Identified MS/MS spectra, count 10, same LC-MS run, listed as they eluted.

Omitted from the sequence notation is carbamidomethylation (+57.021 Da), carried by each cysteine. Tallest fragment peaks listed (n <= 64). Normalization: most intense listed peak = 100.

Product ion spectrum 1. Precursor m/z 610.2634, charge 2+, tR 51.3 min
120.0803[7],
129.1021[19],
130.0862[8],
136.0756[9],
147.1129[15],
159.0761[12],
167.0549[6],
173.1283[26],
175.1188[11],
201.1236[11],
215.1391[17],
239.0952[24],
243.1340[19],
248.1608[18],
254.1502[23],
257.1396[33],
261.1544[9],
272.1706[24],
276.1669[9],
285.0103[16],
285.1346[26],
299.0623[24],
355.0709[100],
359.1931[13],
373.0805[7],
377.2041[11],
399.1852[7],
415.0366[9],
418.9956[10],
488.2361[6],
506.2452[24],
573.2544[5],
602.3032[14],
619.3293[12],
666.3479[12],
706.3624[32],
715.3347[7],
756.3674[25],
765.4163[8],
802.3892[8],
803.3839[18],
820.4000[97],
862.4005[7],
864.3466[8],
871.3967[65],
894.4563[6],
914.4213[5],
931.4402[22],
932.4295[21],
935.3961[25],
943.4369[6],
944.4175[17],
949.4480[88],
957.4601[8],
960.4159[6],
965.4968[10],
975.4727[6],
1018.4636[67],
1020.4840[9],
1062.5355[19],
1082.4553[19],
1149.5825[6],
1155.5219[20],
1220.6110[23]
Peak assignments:
| m/z | ion |
|---|---|
| 120.0803 | immonium F |
| 136.0756 | immonium Y |
| 175.1188 | y1 |
| 257.1396 | a2 |
| 285.1346 | b2 |
| 756.3674 | y6-CH4SO |
| 864.3466 | b7-H2O |
| 871.3967 | y7-CH4SO |
| 935.3961 | y7 |
| 1018.4636 | y8-CH4SO |
| 1082.4553 | y8 |
Leading candidate: HFDTAYM(ox)YR, 0.90
Stretches of unproven order: D3-Y8

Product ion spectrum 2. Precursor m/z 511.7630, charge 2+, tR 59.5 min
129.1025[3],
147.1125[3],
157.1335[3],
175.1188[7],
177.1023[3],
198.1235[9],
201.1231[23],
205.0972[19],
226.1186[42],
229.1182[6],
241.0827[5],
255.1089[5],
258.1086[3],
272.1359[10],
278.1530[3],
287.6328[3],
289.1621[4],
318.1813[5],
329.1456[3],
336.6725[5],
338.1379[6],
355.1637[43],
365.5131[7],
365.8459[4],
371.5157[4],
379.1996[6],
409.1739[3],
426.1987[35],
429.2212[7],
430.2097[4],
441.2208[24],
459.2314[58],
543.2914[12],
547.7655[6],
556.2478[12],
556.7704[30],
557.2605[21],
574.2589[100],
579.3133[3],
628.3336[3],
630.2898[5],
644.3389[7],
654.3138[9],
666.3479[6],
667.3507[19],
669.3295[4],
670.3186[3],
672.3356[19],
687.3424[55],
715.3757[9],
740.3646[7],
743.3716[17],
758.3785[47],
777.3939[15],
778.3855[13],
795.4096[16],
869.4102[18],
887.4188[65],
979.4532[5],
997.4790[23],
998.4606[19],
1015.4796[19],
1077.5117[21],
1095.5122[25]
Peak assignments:
| m/z | ion |
|---|---|
| 129.1025 | y1-H2O |
| 147.1125 | y1 |
| 201.1231 | a2 |
| 229.1182 | b2 |
| 278.1530 | y2 |
| 379.1996 | y3 |
| 426.1987 | b4-H2O |
| 579.3133 | y5 |
| 666.3479 | y6 |
Leading candidate: DLQSSITMK, 0.90
Protein match: AAA+ ATPase domain-containing protein (g.14265, A0A1B6FTN4)
Stretches of unproven order: D1-L2, S5-I6

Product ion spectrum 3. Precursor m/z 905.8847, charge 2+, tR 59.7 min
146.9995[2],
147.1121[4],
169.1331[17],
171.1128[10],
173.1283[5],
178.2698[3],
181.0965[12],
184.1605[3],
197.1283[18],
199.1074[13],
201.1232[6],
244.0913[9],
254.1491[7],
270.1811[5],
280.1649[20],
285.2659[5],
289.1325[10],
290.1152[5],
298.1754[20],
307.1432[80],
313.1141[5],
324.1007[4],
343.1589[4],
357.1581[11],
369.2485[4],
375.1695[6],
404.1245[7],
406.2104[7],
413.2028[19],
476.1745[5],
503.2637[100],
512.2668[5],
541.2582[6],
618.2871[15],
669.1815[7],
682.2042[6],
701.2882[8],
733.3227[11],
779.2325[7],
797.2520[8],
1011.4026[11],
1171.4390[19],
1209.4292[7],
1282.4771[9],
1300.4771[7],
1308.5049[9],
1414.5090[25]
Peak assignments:
| m/z | ion |
|---|---|
| 147.1121 | y1 |
| 169.1331 | a2 |
| 171.1128 | int(PT-CO) |
| 173.1283 | int(TV-CO) |
| 181.0965 | int(PT-H2O) |
| 197.1283 | b2 |
| 199.1074 | int(PT) |
| 201.1232 | int(TV) |
| 244.0913 | int(DQ) |
| 270.1811 | a3 |
| 280.1649 | b3-H2O |
| 289.1325 | y2-H2O |
| 290.1152 | y2-NH3 |
| 298.1754 | b3 |
| 307.1432 | y2 |
| 324.1007 | int(CY) |
| 343.1589 | int(VDQ) |
| 357.1581 | int(PVC) |
| 404.1245 | int(DQC) |
| 406.2104 | y3 |
| 413.2028 | int(PTVD) |
| 503.2637 | y4 |
| 512.2668 | b5 |
| 541.2582 | int(PTVDQ) |
| 618.2871 | y5 |
| 701.2882 | int(PTVDQC) |
| 733.3227 | y6 |
| 1011.4026 | y8 |
| 1171.4390 | y9 |
| 1282.4771 | y10-NH3 |
| 1308.5049 | b11 |
| 1414.5090 | y11 |
Leading candidate: VPTVDQCYDDDPVCK, 0.99
Protein match: NADH dehydrogenase [ubiquinone] 1 beta subcomplex subunit 10 (g.16703, A0A1B6FQ70)
Stretches of unproven order: V1-P2, Y8-D9

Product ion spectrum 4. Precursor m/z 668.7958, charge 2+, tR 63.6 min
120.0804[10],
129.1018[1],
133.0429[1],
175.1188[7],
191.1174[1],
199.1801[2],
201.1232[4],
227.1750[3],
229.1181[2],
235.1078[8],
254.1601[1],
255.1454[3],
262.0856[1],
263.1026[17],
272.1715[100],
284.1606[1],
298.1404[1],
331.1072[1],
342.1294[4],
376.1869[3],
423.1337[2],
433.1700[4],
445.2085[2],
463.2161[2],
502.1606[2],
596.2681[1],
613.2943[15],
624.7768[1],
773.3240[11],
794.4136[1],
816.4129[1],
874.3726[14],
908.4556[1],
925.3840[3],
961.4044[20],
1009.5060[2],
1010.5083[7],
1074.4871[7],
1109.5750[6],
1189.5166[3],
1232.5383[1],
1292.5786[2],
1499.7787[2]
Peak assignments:
| m/z | ion |
|---|---|
| 120.0804 | immonium F |
| 133.0429 | immonium C(cam) |
| 175.1188 | y1 |
| 201.1232 | int(LS) |
| 229.1181 | int(DL) |
| 235.1078 | a2 |
| 254.1601 | y2-H2O |
| 255.1454 | y2-NH3 |
| 262.0856 | int(TC) |
| 263.1026 | b2 |
| 272.1715 | y2 |
| 342.1294 | int(PED) |
| 376.1869 | b3 |
| 445.2085 | b4-H2O |
| 463.2161 | b4 |
| 502.1606 | int(CPED) |
| 596.2681 | y5-NH3 |
| 613.2943 | y5 |
| 773.3240 | y6 |
| 874.3726 | y7 |
| 961.4044 | y8 |
| 1074.4871 | y9 |
| 1189.5166 | y10 |
Leading candidate: FDLSTCPEDPR, 0.99
Protein match: Cytochrome c oxidase subunit (g.17823, A0A1B6GZV4)
Stretches of unproven order: P7-D9

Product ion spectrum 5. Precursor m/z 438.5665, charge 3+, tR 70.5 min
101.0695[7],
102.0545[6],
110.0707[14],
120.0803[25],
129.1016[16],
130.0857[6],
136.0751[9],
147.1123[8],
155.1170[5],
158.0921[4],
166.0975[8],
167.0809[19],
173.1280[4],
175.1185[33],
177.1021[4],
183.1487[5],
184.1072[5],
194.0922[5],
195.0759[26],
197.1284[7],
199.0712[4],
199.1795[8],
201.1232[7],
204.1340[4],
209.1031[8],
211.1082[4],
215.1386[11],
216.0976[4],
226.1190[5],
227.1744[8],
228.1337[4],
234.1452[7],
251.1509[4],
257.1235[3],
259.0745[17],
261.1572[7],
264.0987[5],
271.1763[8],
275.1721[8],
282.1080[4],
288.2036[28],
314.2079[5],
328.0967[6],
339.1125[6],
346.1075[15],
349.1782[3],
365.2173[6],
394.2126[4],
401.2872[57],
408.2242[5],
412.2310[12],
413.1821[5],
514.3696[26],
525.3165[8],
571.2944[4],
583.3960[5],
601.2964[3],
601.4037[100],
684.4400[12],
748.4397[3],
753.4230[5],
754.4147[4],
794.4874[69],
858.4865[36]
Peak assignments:
| m/z | ion |
|---|---|
| 102.0545 | immonium E |
| 110.0707 | immonium H |
| 120.0803 | immonium F |
| 129.1016 | y1-H2O |
| 130.0857 | y1-NH3 |
| 147.1123 | y1 |
| 204.1340 | y2 |
| 211.1082 | b2-NH3 |
| 228.1337 | b2 |
| 275.1721 | y3 |
| 412.2310 | y4 |
| 525.3165 | y5 |
| 753.4230 | y7 |
Leading candidate: INEGFDLLHAGK, 0.90
Protein match: Alcohol dehydrogenase-like C-terminal domain-containing protein (g.26193, A0A1B6G2J5)
Stretches of unproven order: I1-N2, E3-F5, D6-L7

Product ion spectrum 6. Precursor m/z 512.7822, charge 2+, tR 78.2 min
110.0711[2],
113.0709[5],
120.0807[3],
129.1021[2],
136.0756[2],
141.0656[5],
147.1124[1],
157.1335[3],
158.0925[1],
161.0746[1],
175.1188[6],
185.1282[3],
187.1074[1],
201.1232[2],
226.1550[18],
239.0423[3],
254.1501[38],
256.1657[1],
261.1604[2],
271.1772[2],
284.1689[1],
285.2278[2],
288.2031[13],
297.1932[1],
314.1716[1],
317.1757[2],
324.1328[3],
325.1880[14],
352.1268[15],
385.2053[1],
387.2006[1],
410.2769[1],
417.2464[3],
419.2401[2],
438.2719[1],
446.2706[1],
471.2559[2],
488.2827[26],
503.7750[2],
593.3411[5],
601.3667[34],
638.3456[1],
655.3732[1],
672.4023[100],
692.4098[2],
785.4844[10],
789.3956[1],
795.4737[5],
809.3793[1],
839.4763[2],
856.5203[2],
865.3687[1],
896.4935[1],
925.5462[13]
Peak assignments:
| m/z | ion |
|---|---|
| 120.0807 | immonium F |
| 158.0925 | a2 |
| 175.1188 | y1 |
| 446.2706 | y4 |
| 503.7750 | precursor-H2O++ |
| 593.3411 | y5 |
| 692.4098 | y6 |
| 839.4763 | y7 |
| 896.4935 | y8 |
Leading candidate: QGFVFITGR, 0.90
Stretches of unproven order: I6-G8

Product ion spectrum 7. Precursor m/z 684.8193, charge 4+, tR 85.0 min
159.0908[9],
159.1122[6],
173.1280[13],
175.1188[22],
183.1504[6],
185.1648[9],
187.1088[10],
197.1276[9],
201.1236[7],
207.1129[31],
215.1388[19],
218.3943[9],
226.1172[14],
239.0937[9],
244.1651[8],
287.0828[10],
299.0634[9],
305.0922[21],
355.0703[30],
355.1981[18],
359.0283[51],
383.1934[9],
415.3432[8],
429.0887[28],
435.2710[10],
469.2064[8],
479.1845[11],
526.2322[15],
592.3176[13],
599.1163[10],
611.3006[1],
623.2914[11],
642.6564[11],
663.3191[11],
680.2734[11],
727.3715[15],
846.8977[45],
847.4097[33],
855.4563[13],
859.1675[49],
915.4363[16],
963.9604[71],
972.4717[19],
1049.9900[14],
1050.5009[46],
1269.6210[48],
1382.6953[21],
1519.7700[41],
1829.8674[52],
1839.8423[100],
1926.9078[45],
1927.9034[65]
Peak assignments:
| m/z | ion |
|---|---|
| 175.1188 | y1 |
| 207.1129 | a2 |
| 435.2710 | y3 |
| 727.3715 | y5 |
| 855.4563 | y6 |
| 1049.9900 | y17++ |
| 1269.6210 | y10 |
| 1382.6953 | y11 |
| 1519.7700 | y12 |
Leading candidate: AYCGSVGVEYMHIGNQDKYEFIR, 0.90
Protein match: 2-oxoglutarate dehydrogenase, mitochondrial (g.20848, A0A1B6EUW2)
Stretches of unproven order: A1-V6, G7-M11, G14-D17, Y19-E20, F21-I22

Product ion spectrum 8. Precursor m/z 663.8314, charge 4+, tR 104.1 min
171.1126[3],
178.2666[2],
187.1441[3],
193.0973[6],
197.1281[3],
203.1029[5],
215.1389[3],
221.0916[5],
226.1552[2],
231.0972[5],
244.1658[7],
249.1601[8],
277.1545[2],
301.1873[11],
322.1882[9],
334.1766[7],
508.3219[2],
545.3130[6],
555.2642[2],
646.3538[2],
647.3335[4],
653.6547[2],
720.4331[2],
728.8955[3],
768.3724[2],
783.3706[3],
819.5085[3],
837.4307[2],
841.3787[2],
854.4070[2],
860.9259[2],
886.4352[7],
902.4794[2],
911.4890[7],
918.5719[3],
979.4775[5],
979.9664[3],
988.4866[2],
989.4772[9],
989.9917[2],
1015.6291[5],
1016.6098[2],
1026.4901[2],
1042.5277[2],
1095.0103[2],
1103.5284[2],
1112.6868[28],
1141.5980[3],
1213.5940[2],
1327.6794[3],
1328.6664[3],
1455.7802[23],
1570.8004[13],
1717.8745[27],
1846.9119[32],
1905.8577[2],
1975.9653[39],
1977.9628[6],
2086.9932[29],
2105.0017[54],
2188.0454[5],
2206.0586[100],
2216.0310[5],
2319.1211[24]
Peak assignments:
| m/z | ion |
|---|---|
| 171.1126 | b2 |
| 187.1441 | int(LT-CO) |
| 193.0973 | int(GY-CO) |
| 197.1281 | int(LT-H2O) |
| 203.1029 | int(TE-CO) |
| 215.1389 | int(LT) |
| 221.0916 | int(GY) |
| 226.1552 | y2-H2O |
| 231.0972 | int(TE) |
| 244.1658 | y2 |
| 249.1601 | int(YL-CO) |
| 277.1545 | int(YL) |
| 301.1873 | y3 |
| 334.1766 | b3 |
| 545.3130 | y5 |
| 886.4352 | y8 |
| 979.4775 | y16-H2O++ |
| 979.9664 | y16-NH3++ |
| 988.4866 | y16++ |
| 1042.5277 | y9 |
| 1095.0103 | y18-NH3++ |
| 1103.5284 | y18++ |
| 1141.5980 | y10 |
| 1327.6794 | y11 |
| 1455.7802 | y12 |
| 1570.8004 | y13 |
| 1717.8745 | y14 |
| 1846.9119 | y15 |
| 1975.9653 | y16 |
| 2086.9932 | y17-H2O |
| 2105.0017 | y17 |
| 2188.0454 | y18-H2O |
| 2206.0586 | y18 |
| 2319.1211 | y19 |
Leading candidate: LGYLTEEEFDKWVRPEDMLGPK, 0.99
Protein match: Fumarase C C-terminal domain-containing protein (g.31437, A0A1B6FWX4)
Stretches of unproven order: L1-G2, P15-D17, M18-L19, P21-K22

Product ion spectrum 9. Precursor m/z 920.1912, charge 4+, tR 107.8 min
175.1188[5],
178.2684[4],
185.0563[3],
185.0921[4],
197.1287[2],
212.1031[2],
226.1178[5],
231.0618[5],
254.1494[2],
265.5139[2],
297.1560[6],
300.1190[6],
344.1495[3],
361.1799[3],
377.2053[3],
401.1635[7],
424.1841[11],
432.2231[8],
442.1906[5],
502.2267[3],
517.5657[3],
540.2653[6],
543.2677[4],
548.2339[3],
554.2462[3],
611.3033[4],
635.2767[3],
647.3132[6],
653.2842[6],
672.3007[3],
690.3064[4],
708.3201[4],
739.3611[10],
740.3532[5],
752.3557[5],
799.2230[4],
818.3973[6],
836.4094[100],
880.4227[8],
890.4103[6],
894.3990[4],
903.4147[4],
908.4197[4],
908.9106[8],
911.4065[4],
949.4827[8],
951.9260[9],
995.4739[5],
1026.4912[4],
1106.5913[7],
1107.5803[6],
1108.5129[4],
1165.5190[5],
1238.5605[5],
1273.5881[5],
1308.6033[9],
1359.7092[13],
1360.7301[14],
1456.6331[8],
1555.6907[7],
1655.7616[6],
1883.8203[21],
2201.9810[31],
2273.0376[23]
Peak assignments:
| m/z | ion |
|---|---|
| 226.1178 | int(PGA) |
| 231.0618 | b2 |
| 297.1560 | y5-H2O++ |
| 300.1190 | int(PSD) |
| 344.1495 | b3 |
| 361.1799 | y7-H2O++ |
| 377.2053 | y3 |
| 401.1635 | int(PSDT) |
| 540.2653 | y4 |
| 548.2339 | int(PSDTF) |
| 611.3033 | y5 |
| 739.3611 | y7 |
| 818.3973 | y8-H2O |
| 836.4094 | y8 |
| 949.4827 | y9 |
| 1308.6033 | b25++ |
| 1883.8203 | b17 |
Leading candidate: DDLPSDTFVVYQGHHGDFGASIADAILPGAAYTEK, 0.90
Protein match: Molybdopterin oxidoreductase domain-containing protein (g.22928, A0A1B6G8P4)
Stretches of unproven order: P4-D17, F18-A25, G29-A30, T33-K35

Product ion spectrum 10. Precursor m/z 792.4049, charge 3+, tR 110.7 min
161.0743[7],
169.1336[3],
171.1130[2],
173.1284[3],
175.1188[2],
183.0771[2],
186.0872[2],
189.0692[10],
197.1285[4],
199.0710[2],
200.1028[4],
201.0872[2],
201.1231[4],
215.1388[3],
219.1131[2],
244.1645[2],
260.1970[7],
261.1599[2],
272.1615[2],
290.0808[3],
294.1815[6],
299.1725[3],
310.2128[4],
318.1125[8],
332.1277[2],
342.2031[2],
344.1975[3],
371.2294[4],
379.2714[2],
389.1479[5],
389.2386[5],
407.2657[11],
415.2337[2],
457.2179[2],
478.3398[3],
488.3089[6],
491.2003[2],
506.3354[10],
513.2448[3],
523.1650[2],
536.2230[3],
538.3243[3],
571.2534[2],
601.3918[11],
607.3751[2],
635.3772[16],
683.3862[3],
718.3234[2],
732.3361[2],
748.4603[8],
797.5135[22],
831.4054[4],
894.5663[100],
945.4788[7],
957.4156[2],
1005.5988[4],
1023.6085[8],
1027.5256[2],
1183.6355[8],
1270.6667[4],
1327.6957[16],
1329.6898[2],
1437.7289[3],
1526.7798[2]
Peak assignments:
| m/z | ion |
|---|---|
| 161.0743 | a2 |
| 169.1336 | int(PV-CO) |
| 171.1130 | int(VA) |
| 173.1284 | int(TV-CO) |
| 183.0771 | int(EA-H2O) |
| 186.0872 | int(QG) |
| 189.0692 | b2 |
| 197.1285 | int(PV) |
| 200.1028 | int(AQ) |
| 201.0872 | int(EA) |
| 201.1231 | int(TV) |
| 215.1388 | int(LT) |
| 219.1131 | int(AF) |
| 260.1970 | y2 |
| 261.1599 | int(FL) |
| 272.1615 | int(TVA) |
| 290.0808 | int(CE) |
| 294.1815 | int(PPV) |
| 299.1725 | int(VAQ) |
| 310.2128 | int(PVL) |
| 318.1125 | b3 |
| 332.1277 | int(MEA) |
| 342.2031 | int(LVE) |
| 371.2294 | y3-H2O |
| 389.1479 | b4 |
| 389.2386 | y3 |
| 407.2657 | int(PPVL) |
| 488.3089 | y4 |
| 506.3354 | int(PPVLV) |
| 536.2230 | b5 |
| 538.3243 | int(PVLVE) |
| 601.3918 | y5 |
| 635.3772 | int(PPVLVE) |
| 732.3361 | b7-H2O |
| 797.5135 | y7 |
| 831.4054 | b8-H2O |
| 894.5663 | y8 |
| 1005.5988 | y9-H2O |
| 1023.6085 | y9 |
| 1183.6355 | y10 |
| 1270.6667 | y11 |
| 1327.6957 | y12 |
| 1437.7289 | y13-H2O |
| 1526.7798 | y14 |
Leading candidate: GMEAFLTVAQGSCEPPVLVELK, 0.99
Protein match: Cytosol aminopeptidase (g.14109, A0A1B6FE83)
Stretches of unproven order: G1-M2, L6-V8, A9-Q10, P16-V17, L21-K22

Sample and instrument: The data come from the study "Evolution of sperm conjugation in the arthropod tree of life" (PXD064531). The sample: organism: Cuerna striata; material: spermatostyles (pooled from several males); extract: SDS-PAGE gel slice, in-gel tryptic digest; fraction: gel slice 3. The protein sample was treated with trypsin for digestion. For these measurements the instrument was Orbitrap Fusion Lumos.